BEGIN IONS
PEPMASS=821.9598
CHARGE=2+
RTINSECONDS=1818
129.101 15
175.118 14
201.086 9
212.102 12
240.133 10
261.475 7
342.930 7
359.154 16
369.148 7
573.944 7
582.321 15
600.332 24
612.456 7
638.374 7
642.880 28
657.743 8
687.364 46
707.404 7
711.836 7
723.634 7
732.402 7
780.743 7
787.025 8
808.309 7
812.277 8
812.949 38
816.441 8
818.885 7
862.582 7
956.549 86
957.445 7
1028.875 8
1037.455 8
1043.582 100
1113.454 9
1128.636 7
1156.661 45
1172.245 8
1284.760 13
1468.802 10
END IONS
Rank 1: GTAEKLSPKAATLAER, probability 90%
Mods: none | Formula: C70H123N21O24 | Precursor mass error: +0.0 ppm | Intensity explained: 70% | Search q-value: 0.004 | Order not shown by the fragments: G1-A3, P8-E15
Marked peaks:
ion	m/z
y1	175.118
int(AE)	201.086
b3-H2O	212.102
b4	359.154
b6-H2O	582.321
b6	600.332
y12++	642.880
b7	687.364
y13++	707.404
precursor-H2O++	812.949
y9	956.549
y10	1043.582
y11	1156.661
y12	1284.760
b15	1468.802

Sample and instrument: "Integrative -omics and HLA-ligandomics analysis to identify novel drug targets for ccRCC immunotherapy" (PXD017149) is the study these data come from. The sample under study is from Homo sapiens. Sample details: material: tumor tissue; clinical group: clear cell renal cell carcinoma; extract: HLA class II peptides (Tü39 and L243 immunoprecipitation). The peptides went into the measurement without being digested by a protease. Precursors were fragmented using HCD; instrument: LTQ Orbitrap.